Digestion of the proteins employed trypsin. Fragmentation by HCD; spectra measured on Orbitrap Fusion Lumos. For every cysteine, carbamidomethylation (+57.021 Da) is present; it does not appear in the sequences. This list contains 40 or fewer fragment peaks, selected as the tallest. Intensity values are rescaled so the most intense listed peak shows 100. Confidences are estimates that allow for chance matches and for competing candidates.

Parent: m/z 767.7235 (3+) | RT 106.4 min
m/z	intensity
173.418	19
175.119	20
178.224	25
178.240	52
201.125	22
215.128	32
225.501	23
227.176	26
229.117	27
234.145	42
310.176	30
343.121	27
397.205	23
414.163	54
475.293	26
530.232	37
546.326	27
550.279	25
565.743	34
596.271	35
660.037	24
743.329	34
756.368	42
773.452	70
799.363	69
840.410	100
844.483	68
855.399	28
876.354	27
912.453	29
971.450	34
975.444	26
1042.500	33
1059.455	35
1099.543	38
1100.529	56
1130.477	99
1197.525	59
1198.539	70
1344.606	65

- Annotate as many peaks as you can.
  y2 +SK: 234.145
y5 +AAV: 475.293
y6 +A: 546.326
y9 +GGI: 773.452
y10 +A: 844.483
b3 +[Acetyl]-GDQ: 343.121
b4 +A: 414.163
b10: 1197.525
b11 +F: 1344.606
b6-98: 596.271
b7-98: 743.329
b10-98: 1099.543
b10-98^2: 550.279
b10+i: 1198.539

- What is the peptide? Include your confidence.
  [Acetyl]-GDQALS[Phospho]FLKDFLAGGIAAAVSK
Estimated confidence: 99%
Other contenders: n/a

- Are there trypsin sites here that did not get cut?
  It contains 1, located after K9.

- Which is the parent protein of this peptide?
  ADP/ATP translocase 1 (Slc25a4, P48962), residues 2 to 23.